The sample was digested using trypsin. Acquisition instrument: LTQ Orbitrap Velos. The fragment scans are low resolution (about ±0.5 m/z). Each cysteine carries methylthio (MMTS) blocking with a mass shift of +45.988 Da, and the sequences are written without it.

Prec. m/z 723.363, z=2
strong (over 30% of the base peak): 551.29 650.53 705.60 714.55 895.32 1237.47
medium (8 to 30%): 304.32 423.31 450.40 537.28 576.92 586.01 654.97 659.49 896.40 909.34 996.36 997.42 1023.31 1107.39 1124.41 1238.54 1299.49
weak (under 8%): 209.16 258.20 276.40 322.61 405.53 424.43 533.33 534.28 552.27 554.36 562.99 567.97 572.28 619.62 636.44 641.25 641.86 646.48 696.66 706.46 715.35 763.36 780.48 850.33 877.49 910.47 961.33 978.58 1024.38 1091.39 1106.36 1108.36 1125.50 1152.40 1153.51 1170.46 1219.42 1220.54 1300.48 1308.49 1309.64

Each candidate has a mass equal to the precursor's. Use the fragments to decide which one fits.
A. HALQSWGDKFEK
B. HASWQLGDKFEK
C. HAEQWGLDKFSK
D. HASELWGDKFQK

A fits best. b and y ions that find a matching peak: 22 for A, 15 for B, 10 for C and 10 for D.

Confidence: confident, 99%
Explained peaks: {"precursor-H2O(2+)": 714.55, "y10": 1237.47, "b11(2+)": 650.53, "b8": 895.32, "y4": 551.29, "y11(2+)": 654.97, "y10+i": 1238.54, "y8": 996.36, "b3-H2O": 304.32, "b8+i": 896.40, "y7": 909.34, "b9": 1023.31, "y3": 423.31, "y9": 1124.41, "y9-NH3": 1107.39, "y8+i": 997.42, "b5": 537.28, "b4": 450.40, "b10(2+)": 586.01, "b11": 1299.49, "y9-NH3+i": 1108.36, "y7+i": 910.47, "b10-H2O": 1152.40, "b2": 209.16, "y11": 1308.49, "y9+i": 1125.50, "y10-H2O": 1219.42, "y4+i": 552.27, "b9+i": 1024.38, "y9-H2O": 1106.36, "b7-NH3": 763.36, "y4-H2O": 533.33, "b11+i": 1300.48, "y11+i": 1309.64, "b10": 1170.46, "y2-H2O": 258.20, "b7": 780.48, "y3+i": 424.43}